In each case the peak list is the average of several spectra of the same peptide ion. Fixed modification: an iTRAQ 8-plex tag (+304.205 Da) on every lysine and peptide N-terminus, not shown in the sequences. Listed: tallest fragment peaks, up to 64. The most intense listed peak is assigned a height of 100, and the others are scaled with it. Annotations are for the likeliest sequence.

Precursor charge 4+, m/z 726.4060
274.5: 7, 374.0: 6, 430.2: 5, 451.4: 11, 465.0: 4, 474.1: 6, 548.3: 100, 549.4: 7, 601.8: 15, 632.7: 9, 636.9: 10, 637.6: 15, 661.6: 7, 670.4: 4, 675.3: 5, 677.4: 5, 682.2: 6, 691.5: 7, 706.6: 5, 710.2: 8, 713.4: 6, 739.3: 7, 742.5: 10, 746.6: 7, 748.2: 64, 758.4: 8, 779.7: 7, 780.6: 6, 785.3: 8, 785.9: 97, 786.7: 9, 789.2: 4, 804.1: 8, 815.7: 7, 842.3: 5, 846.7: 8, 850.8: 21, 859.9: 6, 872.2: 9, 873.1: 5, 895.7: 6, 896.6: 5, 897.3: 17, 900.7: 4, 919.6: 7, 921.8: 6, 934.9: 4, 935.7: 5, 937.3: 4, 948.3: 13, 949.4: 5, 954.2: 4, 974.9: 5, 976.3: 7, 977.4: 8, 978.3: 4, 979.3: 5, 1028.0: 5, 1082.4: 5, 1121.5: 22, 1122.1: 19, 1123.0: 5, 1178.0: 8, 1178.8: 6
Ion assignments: y1 +K at 451.4, y2 +P at 548.3, y3 +I at 661.6, y11^2 at 815.7, b9^2 at 637.6, b17^2 at 1121.5, y10-18^2 at 742.5, y2 M+1 at 549.4
Suggested sequence: SLQELVDLAQNYYTEVAIPK
ID confidence: 0.90
Competing matches: nothing close
Chemical formula: C118[13C]14H212N30[15N]2O40; Cleavages seen: 4 of 19; Protein: Protein REDUCED CHLOROPLAST COVERAGE 1 (REC1, F4HS99); Protein positions: 669-688

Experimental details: The sample originates from Arabidopsis thaliana. The spectra were recorded with CID fragmentation. Expect fragment mass errors of up to 0.5 m/z.